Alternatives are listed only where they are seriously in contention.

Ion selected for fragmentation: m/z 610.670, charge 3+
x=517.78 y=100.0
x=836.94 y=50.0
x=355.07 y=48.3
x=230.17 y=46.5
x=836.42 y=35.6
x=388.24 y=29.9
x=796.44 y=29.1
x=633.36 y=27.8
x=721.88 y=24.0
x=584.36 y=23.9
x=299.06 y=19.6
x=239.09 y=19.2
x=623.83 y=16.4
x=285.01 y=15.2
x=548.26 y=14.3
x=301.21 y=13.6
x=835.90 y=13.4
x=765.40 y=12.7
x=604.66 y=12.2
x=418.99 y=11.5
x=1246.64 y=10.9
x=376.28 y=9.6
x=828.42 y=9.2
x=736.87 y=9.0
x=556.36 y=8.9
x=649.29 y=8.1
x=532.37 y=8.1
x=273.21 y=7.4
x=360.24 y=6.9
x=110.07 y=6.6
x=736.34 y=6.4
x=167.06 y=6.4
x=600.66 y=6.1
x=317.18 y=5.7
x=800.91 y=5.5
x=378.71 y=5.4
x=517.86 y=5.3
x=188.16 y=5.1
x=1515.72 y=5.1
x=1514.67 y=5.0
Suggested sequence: (tmt)-ASPVPDGSTRPC(cam)K(tmt)
Chance of being right: 0.99
Modified residues: a TMT 6/10/11-plex tag on the N-terminus, carbamidomethylation on C12 and a TMT 6/10/11-plex tag on K13 | Elemental formula: C72[13C]8H134N20[15N]2O24S | Share of listed intensity explained: 55% | Bond coverage: 6 of 12 | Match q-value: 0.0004 | From protein: non-specific serine/threonine protein kinase (MAST2, A0A8V1A0Y8) | Position in protein: 1915-1927 | Organism: Gallus gallus
Peak labels:
mz,ion
230.17,intact tag
273.21,a_1
301.21,b_1
317.18,y_3^2+
360.24,a_2
376.28,y_1
388.24,b_2
517.78,y_7^2+
556.36,a_4
584.36,b_4
604.66,parent-18^3+
623.83,y_9^2+
633.36,y_3
721.88,y_11^2+
765.40,y_12^2+
796.44,b_6
1246.64,y_9

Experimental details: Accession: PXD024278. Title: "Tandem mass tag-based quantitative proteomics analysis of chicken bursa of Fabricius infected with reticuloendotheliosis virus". Taxonomy: Gallus gallus. Digestion: trypsin. Instrument: Q Exactive Plus (fragmentation by HCD).